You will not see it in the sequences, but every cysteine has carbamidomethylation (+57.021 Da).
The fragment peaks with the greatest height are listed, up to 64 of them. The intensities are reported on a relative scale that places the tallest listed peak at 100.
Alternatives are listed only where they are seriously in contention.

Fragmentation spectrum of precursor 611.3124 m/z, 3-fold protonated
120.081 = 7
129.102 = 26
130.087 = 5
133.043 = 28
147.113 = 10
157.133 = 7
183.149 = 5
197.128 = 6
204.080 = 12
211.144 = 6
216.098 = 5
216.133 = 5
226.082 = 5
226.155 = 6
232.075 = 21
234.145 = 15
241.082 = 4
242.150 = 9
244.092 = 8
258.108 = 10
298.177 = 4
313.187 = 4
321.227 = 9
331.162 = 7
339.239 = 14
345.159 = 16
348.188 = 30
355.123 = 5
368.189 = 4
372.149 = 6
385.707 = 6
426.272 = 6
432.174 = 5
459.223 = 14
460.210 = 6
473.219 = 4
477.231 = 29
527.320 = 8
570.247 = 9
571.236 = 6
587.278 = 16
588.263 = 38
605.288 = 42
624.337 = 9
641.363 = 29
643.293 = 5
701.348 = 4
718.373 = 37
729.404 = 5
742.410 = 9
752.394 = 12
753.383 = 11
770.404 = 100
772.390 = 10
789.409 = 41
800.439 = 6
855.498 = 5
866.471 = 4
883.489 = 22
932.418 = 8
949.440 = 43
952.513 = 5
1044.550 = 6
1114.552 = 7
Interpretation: KPLSTNEICAIQENSK 0.99
Modified residues: only the fixed ones | Elemental formula: C76H130N22O28S | Stretches of unproven order: K1-P2
What each peak is: 129.102: y1-18, 130.087: y1-17, 133.043: imm. C(cam), 147.113: y1, 183.149: int PL-28, 204.080: int CA-28, 211.144: int PL, 216.098: int TN, 216.133: y2-18, 226.082: int NE-18, 226.155: b2, 232.075: int CA, 234.145: y2, 242.150: int IQ, 244.092: int NE, 258.108: int QE, 298.177: int PLS, 313.187: int AIQ, 321.227: b3-18, 331.162: y3-17, 339.239: b3, 345.159: int ICA, 348.188: y3, 372.149: int QEN, 385.707: b7^2+, 426.272: b4, 432.174: int STNE, 459.223: y4-18, 473.219: int CAIQ, 477.231: y4, 527.320: b5, 587.278: y5-18, 588.263: y5-17, 605.288: y5, 624.337: b6-17, 641.363: b6, 701.348: y6-17, 718.373: y6, 742.410: a7, 752.394: b7-18, 753.383: b7-17, 770.404: b7, 772.390: y7-17, 789.409: y7, 855.498: a8, 866.471: b8-17, 883.489: b8, 932.418: y8-17, 949.440: y8, 1114.552: b10

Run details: Sample conditions: run type: standard. Peptide fragmentation: HCD. Source: synthetic peptides.